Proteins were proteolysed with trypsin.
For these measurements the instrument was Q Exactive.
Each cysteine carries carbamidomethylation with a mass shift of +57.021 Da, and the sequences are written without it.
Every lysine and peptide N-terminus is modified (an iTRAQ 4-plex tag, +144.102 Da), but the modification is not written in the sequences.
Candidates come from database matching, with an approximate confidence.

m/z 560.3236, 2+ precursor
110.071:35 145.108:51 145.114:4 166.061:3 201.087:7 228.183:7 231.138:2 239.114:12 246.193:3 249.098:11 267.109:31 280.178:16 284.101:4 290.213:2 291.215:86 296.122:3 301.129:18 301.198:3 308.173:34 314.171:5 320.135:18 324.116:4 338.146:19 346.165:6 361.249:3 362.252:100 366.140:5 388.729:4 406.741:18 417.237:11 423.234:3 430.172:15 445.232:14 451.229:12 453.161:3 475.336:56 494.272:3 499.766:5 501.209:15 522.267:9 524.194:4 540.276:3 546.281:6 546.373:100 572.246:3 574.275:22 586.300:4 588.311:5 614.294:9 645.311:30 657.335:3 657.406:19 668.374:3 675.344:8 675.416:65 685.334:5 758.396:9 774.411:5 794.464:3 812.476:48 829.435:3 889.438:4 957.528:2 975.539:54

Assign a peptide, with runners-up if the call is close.
- YHEALAK, probability 0.99

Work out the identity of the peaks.
291.215 (y1) | 362.252 (y2) | 475.336 (y3) | 546.373 (y4) | 675.416 (y5) | 812.476 (y6) | 406.741 (y6++) | 308.173 (b1) | 445.232 (b2) | 574.275 (b3) | 645.311 (b4) | 758.396 (b5) | 829.435 (b6) | 657.406 (y5-H2O) | 794.464 (y6-H2O) | 280.178 (a1) | 417.237 (a2) | 546.281 (a3) | 201.087 (int. EA) | 239.114 (int. HE-CO) | 249.098 (int. HE-H2O) | 267.109 (int. HE) | 314.171 (int. EAL) | 320.135 (int. HEA-H2O) | 338.146 (int. HEA) | 451.229 (int. HEAL) | 110.071 (H immonium) | 145.108 (whole tag)

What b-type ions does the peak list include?
b1, b2, b3, b4, b5 and b6.